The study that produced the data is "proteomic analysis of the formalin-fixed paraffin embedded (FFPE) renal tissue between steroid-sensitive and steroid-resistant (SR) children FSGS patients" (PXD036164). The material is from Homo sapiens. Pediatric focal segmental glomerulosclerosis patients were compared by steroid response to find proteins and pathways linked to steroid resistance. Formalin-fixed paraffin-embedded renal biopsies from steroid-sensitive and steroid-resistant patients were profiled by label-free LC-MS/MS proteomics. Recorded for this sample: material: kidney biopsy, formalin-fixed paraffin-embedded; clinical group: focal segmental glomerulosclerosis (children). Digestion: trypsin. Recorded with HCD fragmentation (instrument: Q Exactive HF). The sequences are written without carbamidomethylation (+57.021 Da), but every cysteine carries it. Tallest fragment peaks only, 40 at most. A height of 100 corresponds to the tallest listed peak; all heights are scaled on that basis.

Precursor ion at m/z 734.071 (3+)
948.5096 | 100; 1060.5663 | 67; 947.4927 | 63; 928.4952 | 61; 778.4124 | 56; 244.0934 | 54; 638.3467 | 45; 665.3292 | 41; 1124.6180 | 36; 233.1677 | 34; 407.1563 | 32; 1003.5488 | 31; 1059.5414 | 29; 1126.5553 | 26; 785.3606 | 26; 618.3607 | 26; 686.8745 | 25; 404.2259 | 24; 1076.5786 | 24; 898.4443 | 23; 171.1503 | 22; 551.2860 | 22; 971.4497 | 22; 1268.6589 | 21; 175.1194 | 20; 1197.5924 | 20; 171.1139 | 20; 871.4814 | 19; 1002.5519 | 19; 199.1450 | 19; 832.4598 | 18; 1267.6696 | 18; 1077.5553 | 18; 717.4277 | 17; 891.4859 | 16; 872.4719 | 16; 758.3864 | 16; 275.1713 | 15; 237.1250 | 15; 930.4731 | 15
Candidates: not identified